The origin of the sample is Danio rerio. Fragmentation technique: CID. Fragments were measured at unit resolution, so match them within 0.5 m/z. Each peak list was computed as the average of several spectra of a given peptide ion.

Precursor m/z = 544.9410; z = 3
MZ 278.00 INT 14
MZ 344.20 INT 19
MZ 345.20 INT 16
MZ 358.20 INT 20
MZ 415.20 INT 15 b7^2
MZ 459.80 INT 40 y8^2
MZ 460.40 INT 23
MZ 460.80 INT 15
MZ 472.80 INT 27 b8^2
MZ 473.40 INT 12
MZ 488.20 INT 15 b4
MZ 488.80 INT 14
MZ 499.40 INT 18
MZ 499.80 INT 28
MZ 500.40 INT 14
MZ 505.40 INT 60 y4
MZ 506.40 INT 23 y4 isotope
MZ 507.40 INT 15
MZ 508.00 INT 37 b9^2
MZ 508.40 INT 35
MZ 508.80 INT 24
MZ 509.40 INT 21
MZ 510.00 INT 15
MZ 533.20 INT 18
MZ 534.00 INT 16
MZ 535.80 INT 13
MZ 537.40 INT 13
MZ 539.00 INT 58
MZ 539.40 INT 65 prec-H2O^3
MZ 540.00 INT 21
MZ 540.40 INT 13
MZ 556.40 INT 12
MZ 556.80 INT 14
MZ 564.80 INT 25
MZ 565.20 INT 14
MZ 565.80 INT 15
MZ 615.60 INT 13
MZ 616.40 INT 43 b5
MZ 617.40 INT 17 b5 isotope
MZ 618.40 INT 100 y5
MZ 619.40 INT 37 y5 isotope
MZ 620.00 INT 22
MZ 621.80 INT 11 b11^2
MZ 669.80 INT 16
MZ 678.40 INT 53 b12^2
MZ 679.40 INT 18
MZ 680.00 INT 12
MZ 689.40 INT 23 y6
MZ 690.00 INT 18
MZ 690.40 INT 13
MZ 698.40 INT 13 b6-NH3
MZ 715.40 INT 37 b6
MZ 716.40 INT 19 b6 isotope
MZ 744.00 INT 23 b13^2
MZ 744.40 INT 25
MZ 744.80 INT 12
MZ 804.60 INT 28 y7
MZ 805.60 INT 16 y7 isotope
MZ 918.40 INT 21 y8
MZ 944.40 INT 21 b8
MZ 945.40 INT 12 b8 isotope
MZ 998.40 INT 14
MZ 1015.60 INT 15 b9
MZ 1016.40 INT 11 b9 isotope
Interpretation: MNLEQVNDAINLMK
Confidence: 99%
Could also be: none found
Modified residues: none
Molecular formula: C68H117N19O23S2
Intensity explained: 53%
Bonds covered: 10 of 13